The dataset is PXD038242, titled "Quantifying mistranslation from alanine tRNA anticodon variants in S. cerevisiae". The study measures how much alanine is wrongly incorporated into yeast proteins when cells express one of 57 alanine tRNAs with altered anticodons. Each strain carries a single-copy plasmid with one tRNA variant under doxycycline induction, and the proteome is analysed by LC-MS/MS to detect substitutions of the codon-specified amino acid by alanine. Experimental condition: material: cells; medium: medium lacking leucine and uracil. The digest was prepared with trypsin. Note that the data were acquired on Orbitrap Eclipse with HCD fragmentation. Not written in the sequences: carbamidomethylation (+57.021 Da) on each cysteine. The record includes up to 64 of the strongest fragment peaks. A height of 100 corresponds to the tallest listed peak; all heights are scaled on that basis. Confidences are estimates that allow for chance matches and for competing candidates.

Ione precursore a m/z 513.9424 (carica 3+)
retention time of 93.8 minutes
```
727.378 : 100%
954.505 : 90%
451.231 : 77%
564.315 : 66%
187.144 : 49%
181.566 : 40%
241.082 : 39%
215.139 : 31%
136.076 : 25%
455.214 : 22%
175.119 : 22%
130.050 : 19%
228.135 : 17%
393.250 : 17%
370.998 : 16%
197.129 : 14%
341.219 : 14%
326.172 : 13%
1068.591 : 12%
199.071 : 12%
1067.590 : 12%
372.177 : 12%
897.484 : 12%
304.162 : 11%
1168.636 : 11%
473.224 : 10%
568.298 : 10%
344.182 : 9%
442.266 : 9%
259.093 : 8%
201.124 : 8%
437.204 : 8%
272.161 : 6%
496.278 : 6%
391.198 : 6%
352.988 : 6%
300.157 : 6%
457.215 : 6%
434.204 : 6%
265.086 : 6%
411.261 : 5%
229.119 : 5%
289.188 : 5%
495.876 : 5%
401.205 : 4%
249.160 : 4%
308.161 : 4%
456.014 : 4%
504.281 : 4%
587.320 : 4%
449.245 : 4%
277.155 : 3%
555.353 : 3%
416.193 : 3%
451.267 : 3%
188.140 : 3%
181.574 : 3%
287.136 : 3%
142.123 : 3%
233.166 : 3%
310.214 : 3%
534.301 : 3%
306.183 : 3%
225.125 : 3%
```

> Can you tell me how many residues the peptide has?
The peptide has 12 residues.

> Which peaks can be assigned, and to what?
175.12 = y1 +R, 304.16 = y2 +E, 451.23 = y3 +F, 564.32 = y4 +L, 727.38 = y5 +Y, 897.48 = y6 +K(+42.01), 449.25 = y6++, 954.51 = y7 +G, 1067.59 = y8 +L, 534.30 = y8++, 1168.64 = y9 +T, 130.05 = b1 +(+42.01)-S, 259.09 = b2 +E, 372.18 = b3 +I, 473.22 = b4 +T, 287.14 = y2-NH3, 434.20 = y3-NH3, 241.08 = b2-H2O, 455.21 = b4-H2O, 568.30 = b5-H2O, 344.18 = a3, 187.14 = internal IT-CO, 197.13 = internal IT-H2O, 215.14 = internal IT, 228.14 = internal GK(+42.01), 249.16 = internal YL-CO, 272.16 = internal TLG, 277.16 = internal YL, 341.22 = internal LGK(+42.01), 391.20 = internal GK(+42.01)Y, 442.27 = internal TLGK(+42.01), 504.28 = internal LGK(+42.01)Y, 136.08 = imm Y, 1068.59 = y8 isotope

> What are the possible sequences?
1) (+42.01)-SEITLGK(+42.01)YLFER | 99%